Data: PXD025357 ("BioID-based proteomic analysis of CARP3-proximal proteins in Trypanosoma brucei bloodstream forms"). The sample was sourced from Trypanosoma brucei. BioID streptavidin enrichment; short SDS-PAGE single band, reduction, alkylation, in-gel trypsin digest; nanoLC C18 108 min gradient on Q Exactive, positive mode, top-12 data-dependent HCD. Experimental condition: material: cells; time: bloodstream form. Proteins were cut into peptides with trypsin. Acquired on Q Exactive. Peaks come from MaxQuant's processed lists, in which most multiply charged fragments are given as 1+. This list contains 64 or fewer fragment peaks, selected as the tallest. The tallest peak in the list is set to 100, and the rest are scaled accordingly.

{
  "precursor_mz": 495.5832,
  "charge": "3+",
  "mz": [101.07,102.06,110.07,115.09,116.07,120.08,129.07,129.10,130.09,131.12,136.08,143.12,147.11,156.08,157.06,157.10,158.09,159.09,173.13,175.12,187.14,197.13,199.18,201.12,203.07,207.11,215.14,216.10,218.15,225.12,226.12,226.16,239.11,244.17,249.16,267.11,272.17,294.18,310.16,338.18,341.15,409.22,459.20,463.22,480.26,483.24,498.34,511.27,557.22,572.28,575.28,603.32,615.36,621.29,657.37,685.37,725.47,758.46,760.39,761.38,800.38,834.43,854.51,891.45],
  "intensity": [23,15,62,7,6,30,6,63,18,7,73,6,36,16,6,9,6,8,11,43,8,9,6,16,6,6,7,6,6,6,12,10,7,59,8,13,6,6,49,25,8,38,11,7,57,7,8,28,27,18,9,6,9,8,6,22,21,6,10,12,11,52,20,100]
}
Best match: YASHLLPQDTDPK 90%
PTMs: none
Monoisotopic mass: 1483.7307 Da
Precursor error: -2.0 ppm
Intensity explained: 43%
Bond coverage: 5 of 12
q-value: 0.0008
Protein: Transcription initiation protein, putative (30M24.65, Q586U1)
Measured neutral mass: 1483.728 Da
Order not shown by the fragments: Y1-H4, P7-D11
Annotation:
136.08: immonium Y
129.10: y1-H2O
110.07: immonium H
244.17: y2
409.22: int ASHL
147.11: y1
557.22: int PQDTD
338.18: int SHL
101.07: immonium Q
685.37: b6
130.09: y1-NH3
572.28: b5
800.38: y7
459.20: b4
226.16: y2-H2O
341.15: int PQD
621.29: b11^2+
657.37: a6
207.11: a2